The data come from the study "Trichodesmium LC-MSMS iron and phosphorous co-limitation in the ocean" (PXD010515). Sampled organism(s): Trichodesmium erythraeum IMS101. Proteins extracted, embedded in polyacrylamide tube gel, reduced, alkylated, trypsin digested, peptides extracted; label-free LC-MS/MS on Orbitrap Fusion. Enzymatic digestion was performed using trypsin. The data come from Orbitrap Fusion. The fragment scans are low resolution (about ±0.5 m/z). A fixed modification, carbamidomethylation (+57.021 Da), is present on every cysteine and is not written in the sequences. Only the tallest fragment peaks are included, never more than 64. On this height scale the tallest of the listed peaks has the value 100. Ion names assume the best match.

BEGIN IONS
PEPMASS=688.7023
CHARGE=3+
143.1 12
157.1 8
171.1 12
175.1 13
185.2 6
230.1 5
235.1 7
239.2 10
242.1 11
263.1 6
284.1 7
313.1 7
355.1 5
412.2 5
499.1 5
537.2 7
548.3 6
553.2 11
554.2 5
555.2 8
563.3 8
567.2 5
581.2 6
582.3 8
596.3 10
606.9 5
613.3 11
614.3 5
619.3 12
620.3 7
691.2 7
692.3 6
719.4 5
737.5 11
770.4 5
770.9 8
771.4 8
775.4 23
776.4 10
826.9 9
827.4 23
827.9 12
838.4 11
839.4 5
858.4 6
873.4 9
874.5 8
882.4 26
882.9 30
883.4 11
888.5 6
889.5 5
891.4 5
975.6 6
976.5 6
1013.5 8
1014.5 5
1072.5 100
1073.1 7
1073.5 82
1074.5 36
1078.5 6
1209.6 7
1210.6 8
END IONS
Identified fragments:
y1+	175.1
y4+	548.3
y5+	619.3
y7+	775.4
y8+	888.5
y9+	975.6
y10+	1072.5
y11+	1209.6
y14++	770.4
y15++	826.9
b2+	171.1
b3+	284.1
b4+	412.2
y1-H2O+	157.1
y11-H2O++	596.3
b8-NH3+	838.4
a2+	143.1
y16-NH3++ or y16-H2O++	882.4
y7+ 13C	776.4
b8-NH3+ 13C	839.4
Call: VAIQLNDTHPSIGVAELMR, 99%
Calculated monoisotopic mass: 2063.0834 Da
Error: +0.8 ppm
Explained intensity: 39%
Protein: Alpha-1,4 glucan phosphorylase (Tery_0218, Q119W7)
Species: Trichodesmium erythraeum
Measured neutral mass: 2063.085 Da